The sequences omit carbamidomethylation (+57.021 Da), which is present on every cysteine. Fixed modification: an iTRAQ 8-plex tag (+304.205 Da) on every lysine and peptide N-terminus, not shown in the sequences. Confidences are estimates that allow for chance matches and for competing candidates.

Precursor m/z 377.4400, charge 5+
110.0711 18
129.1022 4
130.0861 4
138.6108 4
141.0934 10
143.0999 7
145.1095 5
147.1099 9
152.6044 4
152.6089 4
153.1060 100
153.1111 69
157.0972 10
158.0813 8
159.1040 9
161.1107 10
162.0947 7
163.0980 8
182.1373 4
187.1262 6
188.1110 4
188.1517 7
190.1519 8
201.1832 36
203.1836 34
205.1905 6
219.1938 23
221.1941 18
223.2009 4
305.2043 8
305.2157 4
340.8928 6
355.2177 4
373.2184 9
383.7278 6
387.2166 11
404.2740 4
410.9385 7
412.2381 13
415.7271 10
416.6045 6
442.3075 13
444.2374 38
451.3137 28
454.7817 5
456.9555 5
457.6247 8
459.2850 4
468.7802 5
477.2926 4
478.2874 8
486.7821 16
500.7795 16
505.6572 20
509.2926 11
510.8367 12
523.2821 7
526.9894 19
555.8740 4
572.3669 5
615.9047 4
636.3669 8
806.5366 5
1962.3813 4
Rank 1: AM[Oxidation]IHGGLKK
Estimated probability: 99%
PTMs: oxidation on M2; Chemical formula: C63[13C]21H147N22[15N]3O20S; Calculated mass: 1882.1591 Da; Error: +2.4 ppm; Intensity explained: 23%; Bond coverage: 7 of 8; Measured neutral mass: 1882.164 Da; Order taken from the database: A1-M2
Labelled peaks:
imm(H)	110.0711
intact tag	305.2157
b4++	387.2166
b5++	415.7271
y6+++	416.6045
y2++	442.3075
b6++	444.2374
y1+	451.3137
b2-CH4SO+	459.2850
b8+++	478.2874
b7++	500.7795
b2+	523.2821
y5++	555.8740
b3-CH4SO+	572.3669
b3+	636.3669

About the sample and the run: The sample derives from Phaeodactylum tricornutum. Sample conditions: material: cells; fraction: fraction 1. MS instrument: LTQ Orbitrap Velos.